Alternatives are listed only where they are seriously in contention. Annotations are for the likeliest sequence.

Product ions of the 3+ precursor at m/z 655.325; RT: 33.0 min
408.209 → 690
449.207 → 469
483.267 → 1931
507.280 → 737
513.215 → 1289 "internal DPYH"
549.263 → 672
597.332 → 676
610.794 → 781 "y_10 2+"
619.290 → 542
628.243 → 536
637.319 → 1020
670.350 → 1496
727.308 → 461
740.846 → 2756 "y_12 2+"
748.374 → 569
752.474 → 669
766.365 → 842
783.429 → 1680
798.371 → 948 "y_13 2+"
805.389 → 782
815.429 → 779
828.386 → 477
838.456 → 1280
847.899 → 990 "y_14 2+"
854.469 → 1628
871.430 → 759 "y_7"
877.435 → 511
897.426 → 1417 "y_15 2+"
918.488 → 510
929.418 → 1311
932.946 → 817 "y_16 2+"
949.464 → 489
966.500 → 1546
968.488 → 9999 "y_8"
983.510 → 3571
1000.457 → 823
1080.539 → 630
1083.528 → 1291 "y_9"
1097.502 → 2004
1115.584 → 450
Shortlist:
  VAVVDPYHDPPSTFTYR	0.99
Mods: none | Share of listed intensity explained: 41% | Cleavages seen: 9 of 16 | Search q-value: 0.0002 | Residues whose order the peaks leave open: P6-Y7, P11-R17

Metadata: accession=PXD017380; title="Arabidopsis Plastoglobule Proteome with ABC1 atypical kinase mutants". The sample was sourced from Arabidopsis thaliana. Sample conditions: strain: Col-0; time: 2.5 weeks growth; medium: soil, 16 hour photoperiod. Proteins were cut into peptides with trypsin. The mass spectrometer used for acquisition was Q Exactive.